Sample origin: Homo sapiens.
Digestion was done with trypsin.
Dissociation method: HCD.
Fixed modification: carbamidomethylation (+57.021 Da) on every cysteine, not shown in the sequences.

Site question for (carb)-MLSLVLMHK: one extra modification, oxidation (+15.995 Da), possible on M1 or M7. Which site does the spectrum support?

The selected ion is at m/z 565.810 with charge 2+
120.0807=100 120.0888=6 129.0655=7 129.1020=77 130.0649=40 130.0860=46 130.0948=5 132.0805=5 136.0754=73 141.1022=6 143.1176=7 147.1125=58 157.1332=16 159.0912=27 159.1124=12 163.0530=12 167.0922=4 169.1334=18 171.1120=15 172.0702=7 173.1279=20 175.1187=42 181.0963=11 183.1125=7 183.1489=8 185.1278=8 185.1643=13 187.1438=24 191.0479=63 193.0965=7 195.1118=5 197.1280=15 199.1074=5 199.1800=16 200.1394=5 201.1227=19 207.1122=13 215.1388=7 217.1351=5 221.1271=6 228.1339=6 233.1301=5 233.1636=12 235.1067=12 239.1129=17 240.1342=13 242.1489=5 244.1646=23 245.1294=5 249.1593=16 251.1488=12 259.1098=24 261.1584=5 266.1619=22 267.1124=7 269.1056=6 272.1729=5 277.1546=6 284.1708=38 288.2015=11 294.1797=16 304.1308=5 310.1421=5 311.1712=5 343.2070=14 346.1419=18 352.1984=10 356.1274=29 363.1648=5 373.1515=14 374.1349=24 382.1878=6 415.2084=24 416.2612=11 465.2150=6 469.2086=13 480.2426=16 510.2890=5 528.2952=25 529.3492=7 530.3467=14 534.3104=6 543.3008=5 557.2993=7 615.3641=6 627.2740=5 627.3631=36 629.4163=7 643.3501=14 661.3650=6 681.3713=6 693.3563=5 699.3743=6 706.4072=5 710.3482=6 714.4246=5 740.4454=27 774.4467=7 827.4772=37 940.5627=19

The site is M1: (carb)-M(ox)LSLVLMHK. When tested against b1 at 191.0479, y5 at 627.3631 and y7 at 827.4772, the placement at M1 holds and the placement at M7 does not.

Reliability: 0.90
Marked peaks: 129.1020: y1-18; 130.0860: y1-17; 147.1125: y1; 163.0530: a1; 191.0479: b1; 240.1342: b2-64; 266.1619: y2-18; 284.1708: y2; 304.1308: b2; 363.1648: a3; 373.1515: b3-18; 382.1878: internal LMH; 415.2084: y3; 528.2952: y4; 627.3631: y5; 740.4454: y6; 827.4772: y7; 940.5627: y8